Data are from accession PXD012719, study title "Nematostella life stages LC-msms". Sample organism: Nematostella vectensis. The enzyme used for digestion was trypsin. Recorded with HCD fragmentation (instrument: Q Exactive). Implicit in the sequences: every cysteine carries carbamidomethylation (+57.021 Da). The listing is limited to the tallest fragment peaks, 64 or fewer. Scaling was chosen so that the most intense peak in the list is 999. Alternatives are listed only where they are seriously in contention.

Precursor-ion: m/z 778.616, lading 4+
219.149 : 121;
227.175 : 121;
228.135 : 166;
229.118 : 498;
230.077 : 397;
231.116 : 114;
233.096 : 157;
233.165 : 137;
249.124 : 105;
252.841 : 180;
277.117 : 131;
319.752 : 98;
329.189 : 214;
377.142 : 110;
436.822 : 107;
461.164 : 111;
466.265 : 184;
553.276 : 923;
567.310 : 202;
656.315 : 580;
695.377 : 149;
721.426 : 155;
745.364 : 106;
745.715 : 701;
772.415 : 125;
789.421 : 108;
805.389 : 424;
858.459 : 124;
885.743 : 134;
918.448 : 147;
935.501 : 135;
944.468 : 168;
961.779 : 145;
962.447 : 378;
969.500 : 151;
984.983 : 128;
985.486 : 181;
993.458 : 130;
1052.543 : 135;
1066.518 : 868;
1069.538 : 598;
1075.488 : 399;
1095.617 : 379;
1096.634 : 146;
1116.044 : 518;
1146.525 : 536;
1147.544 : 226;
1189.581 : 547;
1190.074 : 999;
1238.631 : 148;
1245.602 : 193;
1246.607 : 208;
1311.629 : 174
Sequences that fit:
#1 DIDNFEFVYFRPHWVAGCYQTGYVK - fairly high
Modifications: only the fixed ones
Molecular formula: C147H199N35O39S
Calculated monoisotopic mass: 3110.4385 Da
Backbone bonds with an ion: 11 of 24
Protein: 3-keto-disaccharide hydrolase domain-containing protein (NEMVEDRAFT_v1g246689, A7SQ30)
Residues: 461-485
Protein's organism: Nematostella vectensis
Observed mass: 3110.435 Da
Stretches of unproven order: D1-I2, D3-E6, F10-W14, G17-Y19, G22-K25
Labelled peaks:
219.149 : 121 (?);
227.175 : 121 (?);
228.135 : 166 (int VAG);
229.118 : 498 (b2);
230.077 : 397 (?);
231.116 : 114 (?);
233.096 : 157 (?);
233.165 : 137 (?);
249.124 : 105 (?);
252.841 : 180 (?);
277.117 : 131 (?);
319.752 : 98 (?);
329.189 : 214 (?);
377.142 : 110 (int DNF);
436.822 : 107 (?);
461.164 : 111 (?);
466.265 : 184 (y4);
553.276 : 923 (?);
567.310 : 202 (y5);
656.315 : 580 (?);
695.377 : 149 (y6);
721.426 : 155 (?);
745.364 : 106 (?);
745.715 : 701 (?);
772.415 : 125 (?);
789.421 : 108 (?);
805.389 : 424 (?);
858.459 : 124 (?);
885.743 : 134 (?);
918.448 : 147 (?);
935.501 : 135 (?);
944.468 : 168 (?);
961.779 : 145 (y23^3);
962.447 : 378 (?);
969.500 : 151 (?);
984.983 : 128 (y16^2);
985.486 : 181 (y16^2 isotope);
993.458 : 130 (?);
1052.543 : 135 (?);
1066.518 : 868 (y17^2);
1069.538 : 598 (?);
1075.488 : 399 (y9);
1095.617 : 379 (?);
1096.634 : 146 (?);
1116.044 : 518 (y18^2);
1146.525 : 536 (y10);
1147.544 : 226 (?);
1189.581 : 547 (y19^2);
1190.074 : 999 (y19^2 isotope);
1238.631 : 148 (?);
1245.602 : 193 (y11);
1246.607 : 208 (y11 isotope);
1311.629 : 174 (?)